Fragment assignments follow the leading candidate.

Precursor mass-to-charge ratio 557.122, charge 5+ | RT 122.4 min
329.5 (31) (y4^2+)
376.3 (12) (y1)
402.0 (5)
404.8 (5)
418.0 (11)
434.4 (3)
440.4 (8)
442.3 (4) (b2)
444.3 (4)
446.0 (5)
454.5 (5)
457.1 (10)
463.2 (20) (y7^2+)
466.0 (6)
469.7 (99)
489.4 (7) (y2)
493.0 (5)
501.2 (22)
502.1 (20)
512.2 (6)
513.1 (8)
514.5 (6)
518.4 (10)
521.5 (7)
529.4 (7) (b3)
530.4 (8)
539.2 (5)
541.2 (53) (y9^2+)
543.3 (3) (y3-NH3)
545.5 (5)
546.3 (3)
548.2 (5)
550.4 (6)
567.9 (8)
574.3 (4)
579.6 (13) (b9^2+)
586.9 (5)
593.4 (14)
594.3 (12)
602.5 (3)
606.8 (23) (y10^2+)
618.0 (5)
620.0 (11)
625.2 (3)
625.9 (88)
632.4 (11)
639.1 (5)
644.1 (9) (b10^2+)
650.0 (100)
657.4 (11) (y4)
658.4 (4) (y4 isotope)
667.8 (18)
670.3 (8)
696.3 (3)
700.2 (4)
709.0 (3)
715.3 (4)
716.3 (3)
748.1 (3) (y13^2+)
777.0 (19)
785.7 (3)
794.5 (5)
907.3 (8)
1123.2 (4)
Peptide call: [TMT6plex]-IVSWSQAGVEPSVMGVGPIPAIK[TMT6plex] with an M+1 precursor [very high, 98%]
Elemental formula: C122[13C]8H212N28[15N]2O34S | Calculated mass: 2779.5712 Da | Intensity explained: 24% | Backbone bonds with an ion: 10 of 22

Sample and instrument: Organism: Mus musculus. Enzyme: trypsin. Which instrument and fragmentation? Orbitrap Fusion Lumos and CID. Low-resolution MS/MS; allow 0.5 m/z on fragment masses.